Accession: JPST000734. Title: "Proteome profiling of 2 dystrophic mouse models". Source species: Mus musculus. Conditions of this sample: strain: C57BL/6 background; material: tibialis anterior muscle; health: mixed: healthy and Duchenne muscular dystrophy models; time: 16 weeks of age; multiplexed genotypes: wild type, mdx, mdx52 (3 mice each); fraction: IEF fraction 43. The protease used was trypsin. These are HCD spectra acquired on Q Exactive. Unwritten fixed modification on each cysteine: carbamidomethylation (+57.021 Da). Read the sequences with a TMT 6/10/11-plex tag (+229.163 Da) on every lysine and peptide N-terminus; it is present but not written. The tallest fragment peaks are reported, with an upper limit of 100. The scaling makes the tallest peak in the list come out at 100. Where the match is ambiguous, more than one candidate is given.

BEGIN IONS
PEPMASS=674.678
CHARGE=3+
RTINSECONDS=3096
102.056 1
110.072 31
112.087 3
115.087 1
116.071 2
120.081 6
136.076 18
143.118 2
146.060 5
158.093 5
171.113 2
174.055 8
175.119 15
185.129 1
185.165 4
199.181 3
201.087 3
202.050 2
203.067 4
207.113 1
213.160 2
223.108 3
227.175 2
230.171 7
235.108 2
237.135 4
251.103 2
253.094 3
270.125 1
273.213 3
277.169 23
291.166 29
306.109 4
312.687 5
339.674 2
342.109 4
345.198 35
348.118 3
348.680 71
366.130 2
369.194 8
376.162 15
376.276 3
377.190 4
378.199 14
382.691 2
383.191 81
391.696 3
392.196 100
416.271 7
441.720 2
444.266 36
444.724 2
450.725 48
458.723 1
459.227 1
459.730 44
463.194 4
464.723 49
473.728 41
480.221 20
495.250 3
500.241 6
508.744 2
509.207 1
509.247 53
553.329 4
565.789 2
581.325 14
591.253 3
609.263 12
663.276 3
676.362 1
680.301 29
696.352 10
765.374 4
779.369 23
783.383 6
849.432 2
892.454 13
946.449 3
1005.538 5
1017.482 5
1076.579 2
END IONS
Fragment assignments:
175.119,y1
480.221,y3
609.263,y4
680.301,y5
779.369,y6
892.454,y7
1005.538,y8
1076.579,y9
345.198,b1
444.266,b2
581.325,b3
291.166,b3^2+
696.352,b4
348.680,b4^2+
783.383,b5
392.196,b5^2+
946.449,b6
473.728,b6^2+
1017.482,b7
509.247,b7^2+
565.789,b8^2+
158.093,y1-NH3
376.162,y2-NH3
463.194,y3-NH3
591.253,y4-H2O
663.276,y5-NH3
339.674,b4-H2O^2+
765.374,b5-H2O
383.191,b5-H2O^2+
464.723,b6-H2O^2+
500.241,b7-H2O^2+
416.271,a2
553.329,a3
143.118,int(VA-CO)
171.113,int(VA)
185.129,int(AL)
185.165,int(LV-CO)
199.181,int(LL-CO)
201.087,int(AE)
203.067,int(DS)
207.113,int(YA-CO)
213.160,int(LV)
223.108,int(SY-CO)
227.175,int(LL)
235.108,int(YA)
237.135,int(VH)
251.103,int(SY)
253.094,int(HD)
306.109,int(SW[Dioxidation])
348.118,int(DSY-H2O)
366.130,int(DSY)
102.056,E immonium
110.072,H immonium
112.087,R-NH3 immonium
136.076,Y immonium
230.171,cleaved tag
Interpretation: DVHDSYALLVAESW[Dioxidation]R, highly likely, 90%
Elemental formula: C87[13C]4H137N22[15N]O29 | Intensity explained: 81% | Source protein: Synemin (Synm, Q70IV5) | Protein positions: 182-196